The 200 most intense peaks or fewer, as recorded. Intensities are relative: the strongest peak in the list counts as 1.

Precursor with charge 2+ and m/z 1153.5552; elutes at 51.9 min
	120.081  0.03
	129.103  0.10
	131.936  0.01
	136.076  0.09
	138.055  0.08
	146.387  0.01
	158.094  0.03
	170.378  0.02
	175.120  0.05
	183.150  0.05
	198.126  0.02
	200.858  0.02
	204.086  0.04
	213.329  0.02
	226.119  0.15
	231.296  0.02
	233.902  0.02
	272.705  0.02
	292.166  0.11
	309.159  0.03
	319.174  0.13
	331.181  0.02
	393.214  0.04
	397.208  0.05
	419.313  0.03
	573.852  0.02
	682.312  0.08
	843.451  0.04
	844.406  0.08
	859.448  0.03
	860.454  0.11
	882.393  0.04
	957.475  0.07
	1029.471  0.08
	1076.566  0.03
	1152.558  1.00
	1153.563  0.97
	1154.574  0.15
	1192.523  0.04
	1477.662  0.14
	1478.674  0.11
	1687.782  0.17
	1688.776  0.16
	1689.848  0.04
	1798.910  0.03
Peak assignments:
| m/z | ion |
|---|---|
| 175.120 | y1 +R |
| 319.174 | y3 +SG |
| 682.312 | y6 +TFD |
| 882.393 | y8 +AE |
| 1029.471 | y9 +F |
| 1192.523 | y10 +Y |
| 1477.662 | y13 +GEV |
| 1687.782 | y15 +PI |
| 844.406 | y15++ |
| 292.166 | b2 +YK |
| 393.214 | b3 +T |
| 158.094 | y1-NH3 |
| 397.208 | int(Q(+0.98)PIG) |
| 120.081 | immonium F |
| 136.076 | immonium Y |
| 1478.674 | y13 isotope |
| 1688.776 | y15 isotope |
Best hit: YKTPQ(+0.98)PIGEVYFAETFDSGR - strong
Modified residues: deamidation on Q5
Chemical formula: C106H152N24O34
Calculated monoisotopic mass: 2305.0903 Da
Error: +2.4 ppm
Share of listed intensity explained: 31%
Backbone bonds with an ion: 10 of 19
Taxon: Homo sapiens
Measured neutral mass: 2305.096 Da

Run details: The sample material stems from Homo sapiens. Cleavage enzyme: trypsin. Fragmentation by HCD.